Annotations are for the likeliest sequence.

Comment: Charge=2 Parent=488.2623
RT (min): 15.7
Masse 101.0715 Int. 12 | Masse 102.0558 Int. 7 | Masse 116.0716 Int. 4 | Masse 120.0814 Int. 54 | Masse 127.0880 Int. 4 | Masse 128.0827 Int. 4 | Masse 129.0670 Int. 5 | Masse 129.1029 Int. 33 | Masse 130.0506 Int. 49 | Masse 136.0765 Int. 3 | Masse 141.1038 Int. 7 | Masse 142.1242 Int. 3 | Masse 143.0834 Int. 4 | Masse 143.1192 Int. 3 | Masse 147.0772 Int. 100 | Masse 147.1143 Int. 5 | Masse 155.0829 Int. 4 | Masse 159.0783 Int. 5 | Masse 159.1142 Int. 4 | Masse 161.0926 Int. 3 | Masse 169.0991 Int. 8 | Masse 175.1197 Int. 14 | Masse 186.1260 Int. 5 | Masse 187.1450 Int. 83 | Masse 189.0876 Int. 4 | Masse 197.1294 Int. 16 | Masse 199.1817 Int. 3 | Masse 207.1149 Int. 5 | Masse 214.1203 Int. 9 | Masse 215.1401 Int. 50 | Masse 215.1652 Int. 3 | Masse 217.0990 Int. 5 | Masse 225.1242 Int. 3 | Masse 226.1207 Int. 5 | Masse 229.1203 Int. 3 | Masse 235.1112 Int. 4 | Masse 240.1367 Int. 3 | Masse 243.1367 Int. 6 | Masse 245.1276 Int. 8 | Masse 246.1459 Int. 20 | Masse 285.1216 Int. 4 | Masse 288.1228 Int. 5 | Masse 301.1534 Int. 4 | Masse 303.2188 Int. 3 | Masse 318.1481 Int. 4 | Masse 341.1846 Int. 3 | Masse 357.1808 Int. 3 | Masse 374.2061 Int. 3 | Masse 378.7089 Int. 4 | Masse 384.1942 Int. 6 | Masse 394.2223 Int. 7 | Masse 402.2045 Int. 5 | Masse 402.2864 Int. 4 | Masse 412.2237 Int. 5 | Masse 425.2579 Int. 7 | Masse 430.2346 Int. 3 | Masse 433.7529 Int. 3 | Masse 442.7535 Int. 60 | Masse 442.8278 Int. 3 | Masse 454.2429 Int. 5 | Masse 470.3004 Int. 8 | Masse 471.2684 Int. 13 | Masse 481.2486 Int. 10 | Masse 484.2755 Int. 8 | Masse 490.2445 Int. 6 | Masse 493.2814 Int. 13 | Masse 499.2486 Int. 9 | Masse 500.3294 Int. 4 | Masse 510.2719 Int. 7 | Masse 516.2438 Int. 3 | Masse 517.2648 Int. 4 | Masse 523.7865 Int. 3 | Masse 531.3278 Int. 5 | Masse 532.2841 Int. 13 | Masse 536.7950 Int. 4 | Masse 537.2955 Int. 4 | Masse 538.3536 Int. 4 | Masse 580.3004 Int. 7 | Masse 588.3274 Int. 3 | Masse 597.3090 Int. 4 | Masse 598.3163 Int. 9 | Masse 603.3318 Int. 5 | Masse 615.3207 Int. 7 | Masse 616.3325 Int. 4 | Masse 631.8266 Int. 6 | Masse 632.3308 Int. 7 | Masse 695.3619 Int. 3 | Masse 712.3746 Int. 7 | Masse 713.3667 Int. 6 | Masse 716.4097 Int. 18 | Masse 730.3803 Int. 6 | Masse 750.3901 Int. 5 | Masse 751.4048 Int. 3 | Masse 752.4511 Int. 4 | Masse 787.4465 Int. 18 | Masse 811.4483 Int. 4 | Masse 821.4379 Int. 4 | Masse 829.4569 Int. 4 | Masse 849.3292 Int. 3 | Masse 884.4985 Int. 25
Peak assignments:
y1	147.0772
y2	246.1459
b2	215.1401
b5	430.2346
b6	517.2648
b7	616.3325
b8	730.3803
y1-H2O	129.0670
y1-NH3	130.0506
y2-NH3	229.1203
b2-H2O	197.1294
b4-H2O	341.1846
b5-H2O	412.2237
b6-H2O	499.2486
b7-H2O	598.3163
a2	187.1450
SVN internal	301.1534
imm. Q	101.0715
Rank 1: TIGSASVNVQ
Probability correct: 0.99
Formula: C40H70N12O16; Precursor error: +6.9 ppm; Explained intensity: 39%; Cleavages seen: 6 of 9; Taxon: Acididesulfobacillus acetoxydans; Observed mass: 974.510 Da
Apparently also in the isolation window: ELFSTPAGQEVRK/3 at m/z 487.93, with y1 147.1143, b2 243.1367, y3 402.2864, y4 531.3278, y6 716.4097, y7 787.4465, y8 884.4985

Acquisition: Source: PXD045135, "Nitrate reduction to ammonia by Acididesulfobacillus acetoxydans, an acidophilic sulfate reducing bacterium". Origin (species): Acididesulfobacillus acetoxydans. Recorded for this sample: strain: DSM 29876; material: cells; medium: anoxic basal medium with glycerol and yeast extract; time: mid-exponential phase; treatment: sulfate as electron acceptor (20 mM sulfate). The proteins underwent trypsin digestion. Acquisition: HCD on Orbitrap Exploris 480.